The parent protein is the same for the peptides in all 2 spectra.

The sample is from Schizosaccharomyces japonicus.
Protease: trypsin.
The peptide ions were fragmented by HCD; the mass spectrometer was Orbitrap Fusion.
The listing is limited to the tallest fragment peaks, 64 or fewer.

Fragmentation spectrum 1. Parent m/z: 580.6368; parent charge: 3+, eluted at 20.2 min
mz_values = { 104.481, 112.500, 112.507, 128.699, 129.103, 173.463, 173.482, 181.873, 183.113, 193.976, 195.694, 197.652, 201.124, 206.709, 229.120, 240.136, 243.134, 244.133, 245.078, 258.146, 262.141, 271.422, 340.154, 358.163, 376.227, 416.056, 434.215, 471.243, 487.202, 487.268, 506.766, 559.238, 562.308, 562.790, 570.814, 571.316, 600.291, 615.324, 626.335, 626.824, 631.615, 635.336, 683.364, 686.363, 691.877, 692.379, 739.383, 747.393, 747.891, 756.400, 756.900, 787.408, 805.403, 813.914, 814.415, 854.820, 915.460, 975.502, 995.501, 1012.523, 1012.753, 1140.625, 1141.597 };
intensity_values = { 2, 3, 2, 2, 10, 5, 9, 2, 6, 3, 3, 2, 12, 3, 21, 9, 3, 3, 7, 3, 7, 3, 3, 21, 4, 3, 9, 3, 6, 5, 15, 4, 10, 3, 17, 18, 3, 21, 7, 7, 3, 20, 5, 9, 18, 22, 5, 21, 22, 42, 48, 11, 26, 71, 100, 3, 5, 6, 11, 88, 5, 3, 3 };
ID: IDELEKPQTAQTRPN
Confidence: 0.99
Fragment matches:
a2	201.12
b2	229.12
internal EK-H2O	240.14
internal EL	243.13
y4^2	244.13
internal DE	245.08
internal EK	258.15
b3-H2O	340.15
b3	358.16
b4	471.24
y4	487.27
y9^2	506.77
y10^2	570.81
y10^2 13C	571.32
b5	600.29
y5	615.32
y11-H2O^2	626.34
y11-NH3^2	626.82
y11^2	635.34
y12-NH3^2	683.36
y6	686.36
y12^2	691.88
y12^2 13C	692.38
b13-NH3^2	747.39
y13-NH3^2	747.89
y13^2	756.40
y13^2 13C	756.90
y7	787.41
y14-NH3^2	805.40
y14^2	813.91
y14^2 13C	814.42
y9-NH3	995.50
y9	1012.52
y10	1140.63

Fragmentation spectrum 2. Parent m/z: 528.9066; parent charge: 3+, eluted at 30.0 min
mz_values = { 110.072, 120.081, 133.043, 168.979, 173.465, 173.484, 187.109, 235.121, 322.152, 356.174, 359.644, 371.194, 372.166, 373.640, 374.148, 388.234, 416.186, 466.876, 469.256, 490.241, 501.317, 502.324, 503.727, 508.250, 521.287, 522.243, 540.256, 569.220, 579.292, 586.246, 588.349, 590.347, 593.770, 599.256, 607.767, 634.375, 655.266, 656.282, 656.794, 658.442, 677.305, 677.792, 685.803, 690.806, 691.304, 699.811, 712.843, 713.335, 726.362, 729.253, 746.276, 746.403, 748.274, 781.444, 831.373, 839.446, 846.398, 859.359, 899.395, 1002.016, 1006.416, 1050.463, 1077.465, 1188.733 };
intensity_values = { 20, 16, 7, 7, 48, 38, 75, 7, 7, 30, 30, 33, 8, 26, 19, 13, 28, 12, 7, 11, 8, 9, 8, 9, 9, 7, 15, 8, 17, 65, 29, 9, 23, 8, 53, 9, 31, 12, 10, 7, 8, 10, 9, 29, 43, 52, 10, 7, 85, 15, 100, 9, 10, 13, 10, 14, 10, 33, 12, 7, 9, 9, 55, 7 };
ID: C(cam)GRPDC(cam)IFAHPSPA
Confidence: 0.99
Fragment matches:
imm. H	110.07
imm. F	120.08
a1	133.04
y2	187.11
internal HP	235.12
internal HPS	322.15
internal FAH	356.17
y4	371.19
b6^2	373.64
internal IFAH	469.26
y5-H2O	490.24
y5	508.25
b5-NH3	569.22
y6	579.29
b5	586.25
b10-NH3^2	599.26
b10^2	607.77
b12-H2O^2	690.81
b12-H2O^2 13C	691.30
b12^2	699.81
y13^2	712.84
y7	726.36
b6-NH3	729.25
b6	746.28
y8	839.45
b7	859.36
b9	1077.47

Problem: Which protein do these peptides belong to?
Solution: Poly(A) binding protein Nab2 (nab2, B6K495).

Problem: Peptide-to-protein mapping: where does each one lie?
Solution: IDELEKPQTAQTRPN (75-89), CGRPDCIFAHPSPA (180-193).

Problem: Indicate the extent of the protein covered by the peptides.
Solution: They cover 29 of 258 residues (11%).